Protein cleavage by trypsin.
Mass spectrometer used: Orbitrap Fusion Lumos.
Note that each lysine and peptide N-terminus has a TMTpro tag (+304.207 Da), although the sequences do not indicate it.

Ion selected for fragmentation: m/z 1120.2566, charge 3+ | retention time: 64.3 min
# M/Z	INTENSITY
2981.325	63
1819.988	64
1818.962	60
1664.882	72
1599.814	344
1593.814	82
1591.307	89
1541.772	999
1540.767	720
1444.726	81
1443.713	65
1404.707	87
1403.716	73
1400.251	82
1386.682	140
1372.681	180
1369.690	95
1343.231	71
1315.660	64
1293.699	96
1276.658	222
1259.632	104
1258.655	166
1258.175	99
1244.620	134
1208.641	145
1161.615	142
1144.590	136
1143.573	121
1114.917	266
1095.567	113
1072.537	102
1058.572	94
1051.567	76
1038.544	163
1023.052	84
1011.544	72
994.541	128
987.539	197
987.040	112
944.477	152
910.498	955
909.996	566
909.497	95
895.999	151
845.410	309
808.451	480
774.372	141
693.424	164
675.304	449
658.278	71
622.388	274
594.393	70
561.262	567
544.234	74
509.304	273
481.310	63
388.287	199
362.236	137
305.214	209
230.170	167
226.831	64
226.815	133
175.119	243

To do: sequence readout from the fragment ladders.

With a charge of 3+, the precursor at m/z 1120.2566 amounts to 3357.748 Da as a neutral molecule.

Series: y; read from: C-terminus; start: water plus a proton (19.018):
y1 175.119: +156.101 = R
y 561.262: +386.143 = residues not identified by this step
y 675.304: +114.042 = N
y 774.372: +99.068 = V
y 845.410: +71.038 = A
y 944.477: +99.067 = V
y 1072.537: +128.060 = Q
y 1143.573: +71.036 = A
y 1244.620: +101.047 = T
y 1315.660: +71.040 = A
y 1372.681: +57.021 = G
y 1443.713: +71.032 = A
y 1540.767: +97.054 = P
Last y -> MH+ (whole peptide): 1817.99 = residues not identified by this step

b ladder, read from the N-terminal end, beginning with a proton (1.007):
b1 362.236: +361.229 = G with the terminal +304.21
b2 509.304: +147.068 = F
b3 622.388: +113.084 = L/I
b4 693.424: +71.036 = A
b5 808.451: +115.027 = D
b6 909.497: +101.046 = T
b7 1038.544: +129.047 = E
b8 1095.567: +57.023 = G
b10 1386.682: +291.115 = possibly Q + Y (order not shown)

Between the cleavages of b 1386.682 and y 1540.767, by the precursor mass: 432.31 = K(+304.21)

Together the steps give GFLADTEG(291.115 Da)KPAGATAQVAVN(386.143 Da)R, with each open stretch written as its mass. Mass does not tell L from I, so L stands for either.

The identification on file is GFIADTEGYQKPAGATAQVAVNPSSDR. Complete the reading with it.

291.115 Da is YQ, whose residues add up to 291.122.
386.143 Da is PSSD, whose residues add up to 386.144.
Its calculated mass is 3357.745 Da, and the precursor gives 3357.748.

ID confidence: secure
Peaks accounted for: 175.119 is y_1; 305.214 is whole tag; 362.236 is b_1; 481.310 is a_2; 509.304 is b_2; 544.234 is y_5-NH3; 561.262 is y_5; 594.393 is a_3; 622.388 is b_3; 658.278 is y_6-NH3; 675.304 is y_6; 693.424 is b_4; 774.372 is y_7; 808.451 is b_5; 845.410 is y_8; 909.497 is b_6; 909.996 is b_11^2; 910.498 is b_11^2 13C; 944.477 is y_9; 987.040 is y_17^2; 987.539 is y_17^2 13C; 1038.544 is b_7; 1072.537 is y_10; 1095.567 is b_8; 1143.573 is y_11; 1244.620 is y_12; 1315.660 is y_13; 1372.681 is y_14; 1386.682 is b_10; 1443.713 is y_15; 1444.726 is y_15 13C; 1540.767 is y_16; 1541.772 is y_16 13C